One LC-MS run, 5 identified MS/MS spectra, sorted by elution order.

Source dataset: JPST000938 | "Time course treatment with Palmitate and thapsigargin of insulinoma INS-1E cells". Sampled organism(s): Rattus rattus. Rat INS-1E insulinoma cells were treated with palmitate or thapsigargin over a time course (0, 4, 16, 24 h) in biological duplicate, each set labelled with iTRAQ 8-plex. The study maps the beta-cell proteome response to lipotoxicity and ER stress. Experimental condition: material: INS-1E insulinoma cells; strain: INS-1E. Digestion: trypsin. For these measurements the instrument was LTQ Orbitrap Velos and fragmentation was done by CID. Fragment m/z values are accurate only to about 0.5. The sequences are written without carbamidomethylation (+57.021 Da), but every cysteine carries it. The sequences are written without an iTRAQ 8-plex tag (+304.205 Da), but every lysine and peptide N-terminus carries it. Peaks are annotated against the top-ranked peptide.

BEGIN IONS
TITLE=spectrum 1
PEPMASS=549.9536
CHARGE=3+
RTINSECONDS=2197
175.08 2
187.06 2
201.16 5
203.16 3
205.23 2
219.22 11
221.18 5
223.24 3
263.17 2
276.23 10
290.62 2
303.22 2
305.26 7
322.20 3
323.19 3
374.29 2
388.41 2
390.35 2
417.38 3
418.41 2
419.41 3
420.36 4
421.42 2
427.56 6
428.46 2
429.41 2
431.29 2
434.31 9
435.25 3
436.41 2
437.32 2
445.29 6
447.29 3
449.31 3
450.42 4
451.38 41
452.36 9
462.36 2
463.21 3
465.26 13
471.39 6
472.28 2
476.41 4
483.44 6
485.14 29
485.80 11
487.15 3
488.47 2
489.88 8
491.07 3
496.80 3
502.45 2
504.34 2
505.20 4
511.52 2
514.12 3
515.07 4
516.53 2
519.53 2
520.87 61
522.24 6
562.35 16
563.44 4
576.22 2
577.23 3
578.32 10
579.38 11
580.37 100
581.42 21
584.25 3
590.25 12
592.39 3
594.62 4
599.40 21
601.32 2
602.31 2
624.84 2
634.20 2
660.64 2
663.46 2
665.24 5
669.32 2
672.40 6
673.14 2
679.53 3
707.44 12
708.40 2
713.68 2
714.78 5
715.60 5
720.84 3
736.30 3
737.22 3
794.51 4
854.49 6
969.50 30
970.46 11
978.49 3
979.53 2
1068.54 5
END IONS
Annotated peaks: y1 (451.38), y2 (580.37), y3 (679.53), y4 (794.51), y7 2+ (592.39), b1 (465.26), b2 (578.32), b3 (707.44), b4 (854.49), b5 (969.50), b5 2+ (485.14), b6 (1068.54), b7 2+ (599.40), y1-NH3 (434.31), y2-H2O (562.35), b7-H2O 2+ (590.25), a1 (437.32), y1-NH3 M+1 (435.25), y1 M+1 (452.36), y2 M+1 (581.42), b3 M+1 (708.40), b5 M+1 (970.46)
Rank 1: CLEM(ox)DVEK - 0.99
Chemical formula: C55[13C]14H118N16[15N]2O23S2

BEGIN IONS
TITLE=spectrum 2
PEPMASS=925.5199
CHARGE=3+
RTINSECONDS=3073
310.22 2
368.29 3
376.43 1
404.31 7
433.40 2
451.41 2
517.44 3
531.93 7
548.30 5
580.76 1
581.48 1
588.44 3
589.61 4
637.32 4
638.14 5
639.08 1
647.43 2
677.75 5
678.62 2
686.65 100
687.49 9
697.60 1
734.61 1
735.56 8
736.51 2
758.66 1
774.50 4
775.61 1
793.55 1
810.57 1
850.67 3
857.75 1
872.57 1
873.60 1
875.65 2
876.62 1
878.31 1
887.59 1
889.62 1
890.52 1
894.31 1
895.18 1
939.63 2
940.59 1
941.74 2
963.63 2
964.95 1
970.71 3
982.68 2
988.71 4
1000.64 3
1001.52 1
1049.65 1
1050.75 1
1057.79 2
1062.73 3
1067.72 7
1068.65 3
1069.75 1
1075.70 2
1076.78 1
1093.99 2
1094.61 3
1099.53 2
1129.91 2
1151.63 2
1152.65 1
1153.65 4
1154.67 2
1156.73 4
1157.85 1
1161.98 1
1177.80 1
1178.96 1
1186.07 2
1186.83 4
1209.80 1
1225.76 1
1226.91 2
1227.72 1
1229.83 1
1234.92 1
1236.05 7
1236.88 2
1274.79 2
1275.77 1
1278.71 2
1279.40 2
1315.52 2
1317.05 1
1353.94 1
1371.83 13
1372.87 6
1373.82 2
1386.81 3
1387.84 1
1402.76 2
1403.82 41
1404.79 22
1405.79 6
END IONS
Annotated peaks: y1 (451.41), y3 (735.56), y3 2+ (368.29), y5 (963.63), y6 (1062.73), y6 2+ (531.93), y9 (1371.83), y9 2+ (686.65), b1 (404.31), b2 (517.44), b3 (588.44), b5 (774.50), b7 (988.71), b8 (1075.70), b11 (1403.82), y1-H2O (433.40), b7-H2O (970.71), b9-H2O (1156.73), b11-NH3 (1386.81), b19-H2O 2+ (1153.65), y3 M+1 (736.51), b5 M+1 (775.61), b8 M+1 (1076.78), b9-H2O M+1 (1157.85), y9 M+1 (1372.87), b11-NH3 M+1 (1387.84), b11 M+1 (1404.79)
Rank 1: VLAGETLSVNDPPDVLDRQK - 0.99
Chemical formula: C107[13C]14H204N32[15N]2O39

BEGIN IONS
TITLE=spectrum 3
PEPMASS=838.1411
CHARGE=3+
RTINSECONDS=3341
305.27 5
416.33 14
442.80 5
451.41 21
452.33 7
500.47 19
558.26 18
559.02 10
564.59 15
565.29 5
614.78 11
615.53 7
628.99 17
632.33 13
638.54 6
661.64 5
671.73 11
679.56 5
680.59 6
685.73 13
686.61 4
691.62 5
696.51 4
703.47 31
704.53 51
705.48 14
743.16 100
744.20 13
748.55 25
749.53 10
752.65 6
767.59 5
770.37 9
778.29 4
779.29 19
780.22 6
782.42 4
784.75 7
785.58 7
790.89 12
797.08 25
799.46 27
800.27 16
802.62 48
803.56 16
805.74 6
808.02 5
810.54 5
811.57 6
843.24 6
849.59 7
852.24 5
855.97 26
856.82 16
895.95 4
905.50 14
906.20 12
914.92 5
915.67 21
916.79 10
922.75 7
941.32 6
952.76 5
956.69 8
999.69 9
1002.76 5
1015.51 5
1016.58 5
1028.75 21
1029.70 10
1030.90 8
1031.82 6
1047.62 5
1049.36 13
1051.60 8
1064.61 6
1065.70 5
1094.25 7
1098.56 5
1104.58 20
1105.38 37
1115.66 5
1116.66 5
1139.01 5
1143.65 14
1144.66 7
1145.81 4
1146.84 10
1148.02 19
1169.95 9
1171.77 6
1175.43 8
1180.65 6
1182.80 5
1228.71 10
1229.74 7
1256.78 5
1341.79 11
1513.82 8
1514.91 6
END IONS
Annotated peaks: y4 (416.33), y6 (632.33), y7 (703.47), y8 (802.62), y9 (915.67), y10 (1028.75), y11 (1143.65), y14 (1513.82), b3 (999.69), b3 2+ (500.47), b6 2+ (685.73), b7 2+ (743.16), b8 2+ (799.46), b9 2+ (855.97), b11 2+ (941.32), b13 2+ (1049.36), b16 2+ (1169.95), y6-NH3 (615.53), y14-H2O 2+ (748.55), y12 2+ or b5 2+ (628.99), y8 M+1 (803.56), y9 M+1 (916.79), y10 M+1 (1029.70), y11 M+1 (1144.66), y14 M+1 (1514.91)
Rank 1: FKDEQIDILVATDVAAR - 0.99
Chemical formula: C98[13C]14H186N28[15N]2O34

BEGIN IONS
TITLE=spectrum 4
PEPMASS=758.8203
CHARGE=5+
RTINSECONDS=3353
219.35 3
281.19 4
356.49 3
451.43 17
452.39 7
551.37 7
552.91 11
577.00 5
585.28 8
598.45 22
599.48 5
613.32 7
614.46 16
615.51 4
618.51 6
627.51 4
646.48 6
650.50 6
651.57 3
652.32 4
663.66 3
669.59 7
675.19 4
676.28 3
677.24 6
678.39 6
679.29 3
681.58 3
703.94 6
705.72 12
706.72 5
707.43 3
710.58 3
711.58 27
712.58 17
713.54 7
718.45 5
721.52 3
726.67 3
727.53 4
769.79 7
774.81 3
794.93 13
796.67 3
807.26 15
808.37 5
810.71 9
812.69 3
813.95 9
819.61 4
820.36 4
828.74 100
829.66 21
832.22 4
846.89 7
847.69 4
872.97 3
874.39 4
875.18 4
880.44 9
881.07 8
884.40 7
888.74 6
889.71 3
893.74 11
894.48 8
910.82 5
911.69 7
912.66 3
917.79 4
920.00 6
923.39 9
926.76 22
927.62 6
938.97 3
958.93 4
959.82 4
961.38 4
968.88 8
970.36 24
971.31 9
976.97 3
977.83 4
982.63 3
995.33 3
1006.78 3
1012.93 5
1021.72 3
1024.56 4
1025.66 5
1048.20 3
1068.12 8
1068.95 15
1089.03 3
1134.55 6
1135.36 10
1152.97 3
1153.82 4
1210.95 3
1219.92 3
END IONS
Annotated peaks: y1 (451.43), y2 (598.45), y3 (711.58), y4 (810.71), y5 (911.69), y11 2+ (705.72), y16 2+ (970.36), b2 (551.37), b3 (650.50), b4 (721.52), b10 2+ (828.74), b12 2+ (926.76), y18 2+ or b15-H2O 2+ (1068.12), y2 M+1 (599.48), y5 M+1 (912.66)
Rank 1: M(ox)VVASDKDGQPVTAEDLGVTGALTVLM(ox)K - 0.99
Chemical formula: C143[13C]21H281N40[15N]3O53S2

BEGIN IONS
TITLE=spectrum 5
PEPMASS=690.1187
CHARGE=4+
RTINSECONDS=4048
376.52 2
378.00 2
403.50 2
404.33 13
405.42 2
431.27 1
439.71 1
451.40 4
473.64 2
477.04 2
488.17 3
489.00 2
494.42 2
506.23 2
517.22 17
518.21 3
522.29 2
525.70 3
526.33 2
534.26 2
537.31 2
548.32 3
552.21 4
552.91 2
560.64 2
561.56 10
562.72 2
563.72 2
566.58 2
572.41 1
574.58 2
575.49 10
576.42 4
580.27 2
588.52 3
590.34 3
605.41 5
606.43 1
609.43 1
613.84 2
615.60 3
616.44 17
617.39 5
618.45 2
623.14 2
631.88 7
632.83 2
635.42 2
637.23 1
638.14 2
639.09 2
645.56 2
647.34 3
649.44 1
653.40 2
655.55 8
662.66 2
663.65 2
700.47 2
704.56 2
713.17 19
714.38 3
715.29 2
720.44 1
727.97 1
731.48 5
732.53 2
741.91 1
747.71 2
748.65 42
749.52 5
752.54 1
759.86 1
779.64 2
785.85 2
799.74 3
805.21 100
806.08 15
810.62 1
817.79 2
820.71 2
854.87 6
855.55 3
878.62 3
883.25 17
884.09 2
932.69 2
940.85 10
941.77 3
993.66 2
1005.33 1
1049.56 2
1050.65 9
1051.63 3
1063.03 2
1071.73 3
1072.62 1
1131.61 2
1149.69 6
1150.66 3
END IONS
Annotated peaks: y11 2+ (655.55), y12 2+ (713.17), y13 2+ (748.65), y14 2+ (805.21), y16 2+ (883.25), y17 2+ (940.85), y19 2+ (1071.73), b1 (404.33), b3 (616.44), b4 (731.48), b5 (878.62), b7 (1050.65), b8 (1149.69), b8 2+ (575.49), a3 (588.52), b1 M+1 (405.42), b3 M+1 (617.39), b4 M+1 (732.53), b7 M+1 (1051.63), b8 M+1 (1150.66)
Rank 1: VLVDM(ox)DGVLADFESGLLQGFRR - 0.99
Chemical formula: C115[13C]7H197N32[15N]O37S